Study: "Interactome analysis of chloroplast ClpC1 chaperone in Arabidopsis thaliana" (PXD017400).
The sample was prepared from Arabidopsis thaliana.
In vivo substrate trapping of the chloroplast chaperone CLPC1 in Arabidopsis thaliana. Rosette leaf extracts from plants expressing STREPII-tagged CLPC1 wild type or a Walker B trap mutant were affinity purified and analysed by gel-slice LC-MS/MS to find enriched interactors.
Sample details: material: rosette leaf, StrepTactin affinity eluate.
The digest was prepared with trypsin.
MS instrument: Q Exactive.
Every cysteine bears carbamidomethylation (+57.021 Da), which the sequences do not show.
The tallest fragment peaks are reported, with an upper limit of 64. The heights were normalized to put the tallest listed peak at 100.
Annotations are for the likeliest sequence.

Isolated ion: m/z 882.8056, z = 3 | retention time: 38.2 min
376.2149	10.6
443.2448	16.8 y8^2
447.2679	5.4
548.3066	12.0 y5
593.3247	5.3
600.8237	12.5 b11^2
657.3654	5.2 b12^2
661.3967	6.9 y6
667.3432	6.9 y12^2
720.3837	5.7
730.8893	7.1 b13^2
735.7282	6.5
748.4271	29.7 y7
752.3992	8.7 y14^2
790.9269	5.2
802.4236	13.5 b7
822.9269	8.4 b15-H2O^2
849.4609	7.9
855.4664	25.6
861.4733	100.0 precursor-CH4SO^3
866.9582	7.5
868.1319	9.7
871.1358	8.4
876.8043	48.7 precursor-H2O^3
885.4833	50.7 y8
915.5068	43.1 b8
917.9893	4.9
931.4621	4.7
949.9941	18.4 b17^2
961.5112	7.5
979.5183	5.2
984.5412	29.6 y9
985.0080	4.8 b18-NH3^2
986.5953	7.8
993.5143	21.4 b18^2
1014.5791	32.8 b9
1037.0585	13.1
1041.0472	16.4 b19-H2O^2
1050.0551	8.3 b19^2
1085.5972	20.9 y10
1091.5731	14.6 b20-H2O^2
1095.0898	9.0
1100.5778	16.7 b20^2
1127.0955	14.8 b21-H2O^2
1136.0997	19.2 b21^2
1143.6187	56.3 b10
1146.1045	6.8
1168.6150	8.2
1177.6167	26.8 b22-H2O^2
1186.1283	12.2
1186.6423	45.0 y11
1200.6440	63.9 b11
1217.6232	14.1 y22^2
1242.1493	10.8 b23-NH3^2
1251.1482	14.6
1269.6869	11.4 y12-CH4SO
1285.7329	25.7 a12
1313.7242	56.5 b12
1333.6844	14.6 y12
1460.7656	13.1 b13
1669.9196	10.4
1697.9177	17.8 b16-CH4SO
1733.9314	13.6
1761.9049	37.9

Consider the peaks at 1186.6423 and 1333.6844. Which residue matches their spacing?
With a residue mass of 147.0354, methionine (M) with oxidation matches the gap of 147.0421.

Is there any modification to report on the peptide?
Yes. To report: oxidation on M13.

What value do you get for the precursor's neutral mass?
It comes to 2645.395 Da, via (m/z − 1.00728) × 3.

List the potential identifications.
VINDRFGIVEGLM(+15.99)TTVHSITATQK
Certainty: very high

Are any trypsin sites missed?
Missed cleavage count: 1; located after R5.

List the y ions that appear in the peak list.
y5, y6, y7, y8, y9, y10, y11, y12, y14 and y22.

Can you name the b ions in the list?
b7, b8, b9, b10, b11, b12, b13, b17, b18, b19, b20 and b21.